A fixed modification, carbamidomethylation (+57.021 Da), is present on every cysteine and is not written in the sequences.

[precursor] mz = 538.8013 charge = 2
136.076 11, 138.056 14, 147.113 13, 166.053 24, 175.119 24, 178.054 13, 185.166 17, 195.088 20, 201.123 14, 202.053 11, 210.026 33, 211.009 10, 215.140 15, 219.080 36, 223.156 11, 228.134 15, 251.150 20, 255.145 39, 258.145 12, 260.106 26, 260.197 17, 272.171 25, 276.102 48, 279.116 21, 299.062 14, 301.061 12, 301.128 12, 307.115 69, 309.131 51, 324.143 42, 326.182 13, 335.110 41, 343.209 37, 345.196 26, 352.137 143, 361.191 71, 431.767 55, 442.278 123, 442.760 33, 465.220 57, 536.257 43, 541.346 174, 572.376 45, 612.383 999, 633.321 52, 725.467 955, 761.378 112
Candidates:
1) (+43.01)-NGHLAVVAPR (prob. 90%)
Mods: carbamylation on the N-terminus | Calculated monoisotopic mass: 1075.5887 Da | Bond coverage: 8 of 9 | Protein match: Unconventional myosin-Ic (MYO1C, O00159) | Residues: 1050-1059 | Organism: Homo sapiens | Measured neutral mass: 1075.588 Da | Residues the ladder does not order: N1-G2
Interpreted peaks: y1 = 175.119 | internal GH = 195.088 | internal HL-CO = 223.156 | internal HL = 251.150 | y2-NH3 = 255.145 | y2 = 272.171 | a3 = 324.143 | y3-NH3 = 326.182 | b3-NH3 = 335.110 | y3 = 343.209 | b3 = 352.137 | y8^2 = 431.767 | y4 = 442.278 | b4 = 465.220 | b5 = 536.257 | y5 = 541.346 | y6 = 612.383 | y7 = 725.467

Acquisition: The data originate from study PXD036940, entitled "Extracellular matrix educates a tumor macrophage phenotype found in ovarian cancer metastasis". Species: Homo sapiens. Sample conditions: clinical group: ovarian cancer metastasis; extract: ECM enrichment, urea solubilization, trypsin digest. The peptides result from digestion with trypsin. Recorded on Q Exactive.